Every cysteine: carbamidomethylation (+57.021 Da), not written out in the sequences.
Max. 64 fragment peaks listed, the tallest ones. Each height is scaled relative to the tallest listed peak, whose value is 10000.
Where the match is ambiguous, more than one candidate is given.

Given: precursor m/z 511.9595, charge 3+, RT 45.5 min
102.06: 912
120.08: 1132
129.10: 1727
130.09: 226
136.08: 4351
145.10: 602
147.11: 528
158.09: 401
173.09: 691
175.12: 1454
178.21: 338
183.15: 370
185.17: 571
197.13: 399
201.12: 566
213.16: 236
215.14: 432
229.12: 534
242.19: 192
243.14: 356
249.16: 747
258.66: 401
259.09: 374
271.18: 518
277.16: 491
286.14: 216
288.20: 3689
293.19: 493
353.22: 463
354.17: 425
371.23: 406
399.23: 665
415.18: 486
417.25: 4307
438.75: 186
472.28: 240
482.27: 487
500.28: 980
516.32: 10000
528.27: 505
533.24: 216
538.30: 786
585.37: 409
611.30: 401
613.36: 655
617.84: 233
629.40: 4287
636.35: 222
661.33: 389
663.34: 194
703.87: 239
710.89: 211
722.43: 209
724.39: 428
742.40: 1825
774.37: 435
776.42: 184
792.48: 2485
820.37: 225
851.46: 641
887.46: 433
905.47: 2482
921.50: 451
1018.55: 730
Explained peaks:
175.12 y1
288.20 y2
417.25 y3
516.32 y4
258.66 y4²⁺
629.40 y5
792.48 y6
921.50 y7
710.89 y11²⁺
242.19 b2
371.23 b3
500.28 b4
613.36 b5
742.40 b6
905.47 b7
1018.55 b8
158.09 y1-NH3
271.18 y2-NH3
399.23 y3-H2O
353.22 b3-H2O
482.27 b4-H2O
724.39 b6-H2O
887.46 b7-H2O
472.28 a4
585.37 a5
185.17 int(LV-CO)
201.12 int(VE-CO)
213.16 int(LV)
215.14 int(EI-CO)
229.12 int(VE)
243.14 int(EI)
249.16 int(YL-CO)
259.09 int(EE)
277.16 int(YL)
102.06 immonium E
136.08 immonium Y
Peptide: IKEEIEYLVELR
Match confidence: 99%
Modified residues: none | Mass error: +7.6 ppm | Matched intensity: 79% | Measured neutral mass: 1532.857 Da | Peptide ends: one end was not made by the enzyme | Stretches of unproven order: none

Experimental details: Sample details: run type: standard; material: synthetic tryptic peptide pool. Acquisition: HCD on Orbitrap Fusion ETD. The sample consists of synthetic peptides.